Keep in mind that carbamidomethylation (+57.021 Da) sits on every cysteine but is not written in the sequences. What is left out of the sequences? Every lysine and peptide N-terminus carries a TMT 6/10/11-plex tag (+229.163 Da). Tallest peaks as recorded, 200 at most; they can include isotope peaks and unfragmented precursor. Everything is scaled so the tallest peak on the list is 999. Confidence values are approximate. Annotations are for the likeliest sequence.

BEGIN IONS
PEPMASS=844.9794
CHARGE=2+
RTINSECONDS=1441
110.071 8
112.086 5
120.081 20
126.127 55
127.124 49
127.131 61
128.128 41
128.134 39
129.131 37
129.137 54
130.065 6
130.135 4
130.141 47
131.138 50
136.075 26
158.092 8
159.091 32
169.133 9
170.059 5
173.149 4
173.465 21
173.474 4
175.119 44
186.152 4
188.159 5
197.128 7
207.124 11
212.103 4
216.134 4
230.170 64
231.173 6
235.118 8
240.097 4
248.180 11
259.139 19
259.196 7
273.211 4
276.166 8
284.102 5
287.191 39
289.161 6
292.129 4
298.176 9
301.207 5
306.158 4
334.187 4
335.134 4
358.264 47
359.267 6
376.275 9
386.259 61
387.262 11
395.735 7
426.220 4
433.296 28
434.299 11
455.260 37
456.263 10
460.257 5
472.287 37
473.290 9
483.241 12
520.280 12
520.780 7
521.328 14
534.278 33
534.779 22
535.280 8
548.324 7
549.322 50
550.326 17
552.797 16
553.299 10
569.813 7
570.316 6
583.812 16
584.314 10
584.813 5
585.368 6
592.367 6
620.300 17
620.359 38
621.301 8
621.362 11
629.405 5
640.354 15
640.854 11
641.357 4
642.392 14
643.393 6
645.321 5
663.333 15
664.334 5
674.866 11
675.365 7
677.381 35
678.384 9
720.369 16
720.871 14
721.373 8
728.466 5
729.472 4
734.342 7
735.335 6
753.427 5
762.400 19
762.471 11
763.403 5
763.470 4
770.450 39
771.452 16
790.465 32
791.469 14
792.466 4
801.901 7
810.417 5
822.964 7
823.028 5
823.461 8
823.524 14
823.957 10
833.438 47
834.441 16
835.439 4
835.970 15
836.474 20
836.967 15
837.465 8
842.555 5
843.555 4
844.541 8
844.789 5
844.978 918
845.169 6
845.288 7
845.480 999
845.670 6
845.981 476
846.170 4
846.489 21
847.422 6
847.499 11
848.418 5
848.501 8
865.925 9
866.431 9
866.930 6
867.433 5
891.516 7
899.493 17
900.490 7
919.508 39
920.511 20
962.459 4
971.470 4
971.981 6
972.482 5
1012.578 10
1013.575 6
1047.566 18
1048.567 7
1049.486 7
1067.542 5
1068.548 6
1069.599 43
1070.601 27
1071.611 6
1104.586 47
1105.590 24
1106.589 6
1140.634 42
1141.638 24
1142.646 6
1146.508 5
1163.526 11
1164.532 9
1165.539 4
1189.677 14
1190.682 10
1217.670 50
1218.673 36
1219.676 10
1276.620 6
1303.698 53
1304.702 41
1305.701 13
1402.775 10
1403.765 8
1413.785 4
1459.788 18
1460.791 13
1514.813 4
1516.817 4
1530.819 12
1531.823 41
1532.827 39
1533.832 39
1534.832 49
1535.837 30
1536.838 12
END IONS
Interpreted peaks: 175.119 is y1 | 276.166 is y2 | 472.287 is y4 | 585.368 is y5 | 642.392 is y6 | 770.450 is y7 | 899.493 is y8 | 1012.578 is y9 | 1069.599 is y10 | 1140.634 is y11 | 1303.698 is y12 | 1402.775 is y13 | 287.191 is b1 | 386.259 is b2 | 549.322 is b3 | 620.359 is b4 | 677.381 is b5 | 790.465 is b6 | 919.508 is b7 | 1047.566 is b8 | 1104.586 is b9 | 1217.670 is b10 | 1413.785 is b12 | 158.092 is y1-17 | 259.139 is y2-17 | 455.260 is y4-17 | 753.427 is y7-17 | 259.196 is a1 | 358.264 is a2 | 521.328 is a3 | 592.367 is a4 | 762.471 is a6 | 891.516 is a7 | 1189.677 is a10 | 835.970 is parent-18(2+) | 844.978 is parent(2+) | 169.133 is internal PV-28 | 197.128 is internal PV | 292.129 is internal YAG | 298.176 is internal PVT | 112.086 is immonium R-17 | 136.075 is immonium Y | 230.170 is cleaved tag | 126.127 is reporter | 127.124 is reporter | 127.131 is reporter | 128.128 is reporter | 128.134 is reporter | 129.131 is reporter | 129.137 is reporter | 130.135 is reporter | 130.141 is reporter | 131.138 is reporter | 231.173 is cleaved tag+i | 359.267 is a2+i | 387.262 is b2+i | 456.263 is y4-17+i | 473.290 is y4+i | 550.326 is b3+i | 621.362 is b4+i | 643.393 is y6+i | 678.384 is b5+i | 763.470 is a6+i | 771.452 is y7+i | 791.469 is b6+i | 792.466 is b6+2i | 836.474 is parent-18(2+)+i | 845.480 is parent(2+)+i | 845.981 is parent(2+)+2i | 846.489 is parent(2+)+3i | 900.490 is y8+i | 920.511 is b7+i | 1013.575 is y9+i | 1048.567 is b8+i | 1070.601 is y10+i | 1071.611 is y10+2i | 1105.590 is b9+i | 1106.589 is b9+2i | 1141.638 is y11+i | 1142.646 is y11+2i | 1190.682 is a10+i | 1218.673 is b10+i | 1219.676 is b10+2i | 1304.702 is y12+i | 1305.701 is y12+2i
Proposed peptide: GVYAGLEQGLPVTR (confidence 99%)
Mods: only the fixed ones; Molecular formula: C73[13C]4H126N19[15N]O22; Matched intensity: 78%; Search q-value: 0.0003; Protein: Multifunctional tryptophan biosynthesis protein (CTHT_0070860, G0SFH6); Residues: 136-149; Residues the ladder does not order: P11-V12

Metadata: Sample origin: Thermochaetoides thermophila. Experimental condition: strain: CGMCC 3.17990; material: mycelium; medium: CCM medium; time: 3 days growth; temperature: 30, 50 and 55 °C mixed in one TMT set; fraction: 12. Cleaved with trypsin. Fragmentation was carried out by HCD, with Q Exactive Plus as the instrument.